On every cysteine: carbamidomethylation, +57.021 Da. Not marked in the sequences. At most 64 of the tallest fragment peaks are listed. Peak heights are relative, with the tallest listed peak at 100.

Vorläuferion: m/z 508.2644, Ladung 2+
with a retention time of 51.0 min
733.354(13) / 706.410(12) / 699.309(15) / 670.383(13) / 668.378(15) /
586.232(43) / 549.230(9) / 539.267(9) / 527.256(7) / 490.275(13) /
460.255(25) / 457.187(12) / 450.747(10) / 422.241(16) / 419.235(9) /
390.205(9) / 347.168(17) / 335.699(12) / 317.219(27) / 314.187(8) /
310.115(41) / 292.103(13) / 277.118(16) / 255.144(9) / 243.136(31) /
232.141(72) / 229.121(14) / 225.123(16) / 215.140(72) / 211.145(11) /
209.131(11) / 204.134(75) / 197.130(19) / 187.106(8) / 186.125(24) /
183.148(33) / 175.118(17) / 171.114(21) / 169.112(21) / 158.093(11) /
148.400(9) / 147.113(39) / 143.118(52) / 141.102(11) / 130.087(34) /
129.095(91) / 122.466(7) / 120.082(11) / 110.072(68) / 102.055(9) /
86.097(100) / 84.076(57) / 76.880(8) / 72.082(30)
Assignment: DGHFEILGK
Estimated probability: 99%
Alternative assignments: none close
Modified residues: none | Chemical formula: C46H70N12O14 | Share of listed intensity explained: 42%
Peak labels:
y1 147.113
y2 204.134
y3 317.219
y6 706.410
y7^2+ 422.241
y8^2+ 450.747
b3 310.115
b4 457.187
b5 586.232
b6 699.309
y1-NH3 130.087
y2-H2O 186.125
y2-NH3 187.106
b3-H2O 292.103
int. FEI 390.205
imm(L/I) 86.097
imm(E) 102.055
imm(H) 110.072
imm(F) 120.082

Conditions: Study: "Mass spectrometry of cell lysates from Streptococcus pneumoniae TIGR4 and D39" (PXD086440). The study covers Streptococcus pneumoniae TIGR4 and Streptococcus pneumoniae D39. Recorded for this sample: strain: TIGR4; genotype: wild type; material: cell lysate; extract: size-exclusion fractions 4-5, >10 kDa, SDS-PAGE band. Cleavage enzyme: trypsin. Note that the instrument was Q Exactive HF.